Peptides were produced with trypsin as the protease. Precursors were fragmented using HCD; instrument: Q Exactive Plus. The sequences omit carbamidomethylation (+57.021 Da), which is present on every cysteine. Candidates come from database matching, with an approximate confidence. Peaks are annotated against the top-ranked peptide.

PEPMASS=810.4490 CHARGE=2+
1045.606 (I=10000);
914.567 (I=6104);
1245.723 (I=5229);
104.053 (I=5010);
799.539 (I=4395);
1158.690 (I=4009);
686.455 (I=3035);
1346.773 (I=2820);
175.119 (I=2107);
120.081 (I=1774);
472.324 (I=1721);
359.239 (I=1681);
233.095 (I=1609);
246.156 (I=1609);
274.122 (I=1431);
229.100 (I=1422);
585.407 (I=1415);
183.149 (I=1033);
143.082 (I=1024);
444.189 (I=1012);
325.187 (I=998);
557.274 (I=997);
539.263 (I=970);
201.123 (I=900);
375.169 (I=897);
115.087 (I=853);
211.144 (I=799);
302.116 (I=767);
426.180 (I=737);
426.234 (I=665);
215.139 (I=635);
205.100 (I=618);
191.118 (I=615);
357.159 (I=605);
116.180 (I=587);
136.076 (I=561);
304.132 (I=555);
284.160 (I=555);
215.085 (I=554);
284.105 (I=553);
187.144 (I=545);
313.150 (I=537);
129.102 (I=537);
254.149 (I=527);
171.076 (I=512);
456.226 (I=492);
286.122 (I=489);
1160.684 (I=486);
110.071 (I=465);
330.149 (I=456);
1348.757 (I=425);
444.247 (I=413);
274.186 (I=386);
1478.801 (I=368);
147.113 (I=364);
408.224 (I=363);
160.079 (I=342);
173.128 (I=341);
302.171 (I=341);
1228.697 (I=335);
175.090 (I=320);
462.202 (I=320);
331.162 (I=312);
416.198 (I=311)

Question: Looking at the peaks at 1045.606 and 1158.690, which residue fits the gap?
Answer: The residue matching the gap of 113.084 is leucine or isoleucine (L/I), residue mass 113.084.

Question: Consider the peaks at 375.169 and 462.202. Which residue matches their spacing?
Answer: Observed 87.033, residue mass 87.032, matched to serine (S).

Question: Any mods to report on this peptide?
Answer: No, none to report.

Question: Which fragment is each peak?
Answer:
175.119  y1
246.156  y2
359.239  y3
472.324  y4
585.407  y5
686.455  y6
799.539  y7
914.567  y8
1045.606  y9
1158.690  y10
1245.723  y11
1346.773  y12
143.082  b2
274.122  b3
375.169  b4
462.202  b5
1228.697  y11-NH3
357.159  b4-H2O
444.189  b5-H2O
557.274  b6-H2O
115.087  a2
173.128  SL-CO internal
187.144  LT-CO internal
201.123  SL internal
205.100  MT-CO internal
215.085  MT-H2O internal
215.139  LT internal
233.095  MT internal
284.160  TSL-H2O internal
286.122  AMT-H2O internal
302.171  TSL internal
304.132  AMT internal
104.053  immonium M

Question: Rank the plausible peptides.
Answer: AAMTSLMDLTLLLAR
Assignment confidence: firm, 99%